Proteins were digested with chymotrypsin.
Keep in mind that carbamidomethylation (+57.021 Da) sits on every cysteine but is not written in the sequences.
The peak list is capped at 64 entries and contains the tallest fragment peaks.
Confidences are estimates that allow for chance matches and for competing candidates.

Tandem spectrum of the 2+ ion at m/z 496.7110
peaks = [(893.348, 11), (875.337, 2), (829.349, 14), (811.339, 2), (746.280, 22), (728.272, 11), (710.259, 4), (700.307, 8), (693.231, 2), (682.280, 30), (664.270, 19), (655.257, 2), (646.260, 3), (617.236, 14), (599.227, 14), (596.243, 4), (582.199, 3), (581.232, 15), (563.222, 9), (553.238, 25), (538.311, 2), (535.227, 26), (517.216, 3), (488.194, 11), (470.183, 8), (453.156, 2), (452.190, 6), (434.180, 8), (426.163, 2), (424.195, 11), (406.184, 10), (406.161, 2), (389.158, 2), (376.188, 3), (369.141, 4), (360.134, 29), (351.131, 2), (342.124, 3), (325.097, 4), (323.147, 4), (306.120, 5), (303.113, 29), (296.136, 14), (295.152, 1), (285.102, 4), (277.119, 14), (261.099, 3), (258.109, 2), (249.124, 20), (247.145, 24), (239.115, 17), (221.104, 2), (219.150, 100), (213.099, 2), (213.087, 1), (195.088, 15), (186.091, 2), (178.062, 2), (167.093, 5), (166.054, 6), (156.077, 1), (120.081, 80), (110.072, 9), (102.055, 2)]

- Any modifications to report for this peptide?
  Yes, this peptide carries oxidation on M8.

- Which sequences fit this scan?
  VFEEQGHM[+15.9949]
ID confidence: very strong, 99%
Lower-ranked matches: -

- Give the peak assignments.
  219.150 = a_2, 120.081 = imm. F, 682.280 = y_6-64, 360.134 = y_3, 303.113 = y_2, 553.238 = y_5-64, 247.145 = b_2, 746.280 = y_6, 249.124 = internal FE-28, 239.115 = y_2-64, 195.088 = internal GH, 599.227 = y_5-18, 277.119 = internal FE, 296.136 = y_3-64, 617.236 = y_5, 829.349 = y_7-64, 728.272 = y_6-18, 893.348 = y_7, 424.195 = y_4-64, 488.194 = y_4, 110.072 = imm. H, 470.183 = y_4-18, 166.054 = y_1, 452.190 = internal EQGH, 167.093 = internal GH-28, 323.147 = internal QGH, 285.102 = y_2-18, 342.124 = y_3-18, 376.188 = b_3, 875.337 = y_7-18, 258.109 = internal EQ, 406.161 = internal FEE, 102.055 = imm. E

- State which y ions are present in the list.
  y1, y2, y3, y4, y5, y6 and y7.

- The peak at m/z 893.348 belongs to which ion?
  m/z 893.348 is due to y_7, that is, the last 7 residues (FEEQGHM), charge 1+.

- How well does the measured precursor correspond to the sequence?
  Calculated m/z 496.7107 implies an error of +0.5 ppm.

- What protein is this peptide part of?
  ATP synthase F(0) complex subunit B1, mitochondrial (asb-1, Q20053), residues 145 to 152 (shared; other genes: 1).